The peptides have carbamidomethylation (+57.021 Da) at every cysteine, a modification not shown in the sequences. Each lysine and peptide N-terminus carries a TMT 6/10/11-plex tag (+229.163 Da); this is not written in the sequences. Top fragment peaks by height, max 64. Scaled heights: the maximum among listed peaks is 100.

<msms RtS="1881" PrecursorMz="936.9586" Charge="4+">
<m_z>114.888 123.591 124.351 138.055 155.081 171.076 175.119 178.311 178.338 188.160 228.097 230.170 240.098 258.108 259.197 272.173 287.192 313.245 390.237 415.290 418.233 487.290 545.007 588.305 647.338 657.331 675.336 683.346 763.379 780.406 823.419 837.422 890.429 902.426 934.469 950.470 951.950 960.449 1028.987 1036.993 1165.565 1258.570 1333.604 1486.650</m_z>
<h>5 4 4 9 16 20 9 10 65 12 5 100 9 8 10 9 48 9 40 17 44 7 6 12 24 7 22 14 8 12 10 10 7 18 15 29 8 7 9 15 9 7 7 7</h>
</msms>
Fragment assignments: y1 +R at 175.119, y2 +P at 272.173, y7 at 683.346, y8 +P at 780.406, y9 +G at 837.422, y10 +P[Oxidation] at 950.470, y20^2 at 951.950, y22^2 +P[Oxidation]G at 1036.993, b1 +G at 287.192, b2 +M at 418.233, b4 +P[Oxidation]G at 588.305, b5 +S at 675.336, b8 +P[Oxidation]GG at 902.426, b12 at 1258.570, y8-NH3 at 763.379, b5-H2O at 657.331, a1 at 259.197, a2 at 390.237, a5 at 647.338, int. GP at 155.081, int. P[Oxidation]G at 171.076, int. P[Oxidation]GG at 228.097, int. P[Oxidation]GS-H2O at 240.098, int. P[Oxidation]GS at 258.108, int. GK at 415.290, whole tag at 230.170
Call: GMP[Oxidation]GSP[Oxidation]GGPGSDGKP[Oxidation]GPPGSQGESGRP[Oxidation]GPP[Oxidation]GPSGPR [0.20] / GMP[Oxidation]GSP[Oxidation]GGPGSDGKP[Oxidation]GPP[Oxidation]GSQGESGRPGPP[Oxidation]GPSGPR [0.10] / GMP[Oxidation]GSP[Oxidation]GGPGSDGKPGPP[Oxidation]GSQGESGRP[Oxidation]GPP[Oxidation]GPSGPR [0.05]
Neutral mass: 3743.805 Da

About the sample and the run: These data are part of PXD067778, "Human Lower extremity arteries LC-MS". The analysed material came from Homo sapiens. The sample: material: lower extremity artery. The protein sample was treated with trypsin for digestion. The spectra come from TripleTOF 5600, and fragmentation was by HCD.